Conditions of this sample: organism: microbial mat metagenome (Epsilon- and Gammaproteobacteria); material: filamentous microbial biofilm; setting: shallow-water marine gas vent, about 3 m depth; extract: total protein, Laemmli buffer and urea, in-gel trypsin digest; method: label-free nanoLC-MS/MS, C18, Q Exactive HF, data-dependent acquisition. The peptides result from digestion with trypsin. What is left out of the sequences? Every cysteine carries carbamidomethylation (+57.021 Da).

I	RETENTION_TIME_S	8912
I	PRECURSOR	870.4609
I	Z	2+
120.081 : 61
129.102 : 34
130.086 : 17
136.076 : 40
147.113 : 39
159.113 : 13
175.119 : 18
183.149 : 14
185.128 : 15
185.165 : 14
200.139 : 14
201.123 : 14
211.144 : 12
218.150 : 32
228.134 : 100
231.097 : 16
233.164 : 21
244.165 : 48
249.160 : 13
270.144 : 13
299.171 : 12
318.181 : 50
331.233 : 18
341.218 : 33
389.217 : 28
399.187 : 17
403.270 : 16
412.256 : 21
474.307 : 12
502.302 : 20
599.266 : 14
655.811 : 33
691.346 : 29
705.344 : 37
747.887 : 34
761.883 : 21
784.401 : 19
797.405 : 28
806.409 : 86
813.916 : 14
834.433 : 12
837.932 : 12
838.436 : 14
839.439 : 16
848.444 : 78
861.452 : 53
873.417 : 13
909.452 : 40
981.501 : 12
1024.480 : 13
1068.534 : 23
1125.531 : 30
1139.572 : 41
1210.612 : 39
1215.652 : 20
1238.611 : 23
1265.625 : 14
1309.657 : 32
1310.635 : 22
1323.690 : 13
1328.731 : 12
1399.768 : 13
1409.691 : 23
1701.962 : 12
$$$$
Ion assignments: imm(F) = 120.081, precursor-H2O++ = 861.452, b3+ = 318.181, y1+ = 147.113, y1-H2O+ = 129.102, y12+ = 1309.657, y2+ = 218.150, y10+ = 1125.531, internal-GFIA = 389.217, b13+ = 1409.691, y11+ = 1238.611, b5+ = 502.302, y3+ = 331.233, y1-NH3+ = 130.086, y2-H2O+ = 200.139, y15++ = 813.916, y2-NH3+ = 201.123, y9+ = 1024.480, a5+ = 474.307
Rank 1: IGFIALTDCAPLVIAK, carrying a potassium ion in place of a proton (+37.956 Da) at an undetermined site
Posterior probability: 90%
Not ruled out: none
Measured neutral mass: 1738.907 Da